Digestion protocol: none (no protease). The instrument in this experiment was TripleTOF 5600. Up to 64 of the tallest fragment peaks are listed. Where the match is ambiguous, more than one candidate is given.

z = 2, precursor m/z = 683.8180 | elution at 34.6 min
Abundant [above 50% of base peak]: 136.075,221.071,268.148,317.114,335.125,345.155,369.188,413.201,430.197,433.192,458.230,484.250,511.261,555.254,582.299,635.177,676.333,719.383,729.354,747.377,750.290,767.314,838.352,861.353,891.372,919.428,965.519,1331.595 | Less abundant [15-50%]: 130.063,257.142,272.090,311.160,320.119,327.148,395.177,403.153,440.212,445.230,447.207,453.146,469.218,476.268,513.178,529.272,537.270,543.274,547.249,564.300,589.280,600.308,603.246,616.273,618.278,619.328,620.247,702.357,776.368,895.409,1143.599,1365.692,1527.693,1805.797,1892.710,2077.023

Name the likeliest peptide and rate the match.
WGTLAAFGDLNSD [98%]

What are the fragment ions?
221.071,y2
620.247,y6
767.314,y7
838.352,y8
345.155,b3
458.230,b4
529.272,b5
600.308,b6
747.377,b7
919.428,b9
750.290,y7-NH3
891.372,y9-H2O
327.148,b3-H2O
511.261,b5-H2O
582.299,b6-H2O
719.383,a7
320.119,FGD internal

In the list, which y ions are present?
y2, y6, y7 and y8.

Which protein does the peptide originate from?
T-cell immunomodulatory protein (ITFG1, Q8TB96), residues 47 to 59.